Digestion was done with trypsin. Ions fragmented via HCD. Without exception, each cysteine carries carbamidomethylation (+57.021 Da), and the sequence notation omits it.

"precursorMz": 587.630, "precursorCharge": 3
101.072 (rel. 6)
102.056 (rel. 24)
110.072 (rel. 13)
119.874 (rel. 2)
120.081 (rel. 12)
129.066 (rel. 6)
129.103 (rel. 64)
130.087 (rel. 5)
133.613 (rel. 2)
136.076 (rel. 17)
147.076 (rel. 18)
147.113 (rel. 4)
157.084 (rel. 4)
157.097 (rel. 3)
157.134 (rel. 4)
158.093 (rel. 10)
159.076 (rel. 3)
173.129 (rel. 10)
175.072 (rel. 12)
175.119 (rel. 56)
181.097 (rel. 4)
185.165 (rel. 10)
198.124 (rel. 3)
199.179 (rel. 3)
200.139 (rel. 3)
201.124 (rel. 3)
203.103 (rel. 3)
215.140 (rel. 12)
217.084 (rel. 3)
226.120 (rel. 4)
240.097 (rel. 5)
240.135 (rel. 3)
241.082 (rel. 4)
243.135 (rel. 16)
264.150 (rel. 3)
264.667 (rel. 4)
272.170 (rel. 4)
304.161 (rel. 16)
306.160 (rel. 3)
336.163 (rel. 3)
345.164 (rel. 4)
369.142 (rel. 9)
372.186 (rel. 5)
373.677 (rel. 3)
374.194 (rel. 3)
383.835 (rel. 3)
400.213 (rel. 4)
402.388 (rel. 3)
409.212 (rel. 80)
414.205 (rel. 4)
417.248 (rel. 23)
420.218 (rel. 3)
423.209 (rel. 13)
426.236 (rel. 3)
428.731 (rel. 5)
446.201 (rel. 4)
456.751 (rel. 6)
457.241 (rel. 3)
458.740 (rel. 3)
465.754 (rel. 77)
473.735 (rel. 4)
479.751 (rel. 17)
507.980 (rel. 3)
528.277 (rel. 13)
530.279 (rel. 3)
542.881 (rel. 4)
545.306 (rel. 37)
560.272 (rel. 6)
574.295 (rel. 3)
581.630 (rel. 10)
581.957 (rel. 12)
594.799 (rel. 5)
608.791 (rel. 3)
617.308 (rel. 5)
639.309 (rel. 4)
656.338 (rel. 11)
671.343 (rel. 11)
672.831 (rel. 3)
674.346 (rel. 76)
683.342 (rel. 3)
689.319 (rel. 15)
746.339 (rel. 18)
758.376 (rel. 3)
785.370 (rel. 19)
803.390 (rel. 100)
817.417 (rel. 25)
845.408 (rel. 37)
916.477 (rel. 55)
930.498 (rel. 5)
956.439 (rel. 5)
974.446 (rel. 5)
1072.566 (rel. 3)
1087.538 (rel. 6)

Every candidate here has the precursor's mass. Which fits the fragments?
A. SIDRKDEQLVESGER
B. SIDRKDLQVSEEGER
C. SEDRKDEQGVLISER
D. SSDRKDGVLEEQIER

D (SSDRKDGVLEEQIER).

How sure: very high, 99%
Peaks accounted for:
175.119: y(1)
304.161: y(2)
417.248: y(3)
545.306: y(4)
674.346: y(5)
803.390: y(6)
916.477: y(7)
458.740: y(7)++
1072.566: y(9)
175.072: b(2)
446.201: b(4)
574.295: b(5)
689.319: b(6)
345.164: b(6)++
746.339: b(7)
373.677: b(7)++
845.408: b(8)
423.209: b(8)++
479.751: b(9)++
1087.538: b(10)
608.791: b(11)++
672.831: b(12)++
158.093: y(1)-NH3
400.213: y(3)-NH3
528.277: y(4)-NH3
264.150: y(4)-H2O++
656.338: y(5)-H2O
785.370: y(6)-H2O
336.163: b(6)-H2O++
414.205: b(8)-H2O++
147.076: a(2)
817.417: a(8)
581.630: parent-H2O+++
581.957: parent-NH3+++
129.103: int(GV-CO)
157.097: int(GV)
215.140: int(LE-CO)
243.135: int(LE)
101.072: imm(Q)
102.056: imm(E)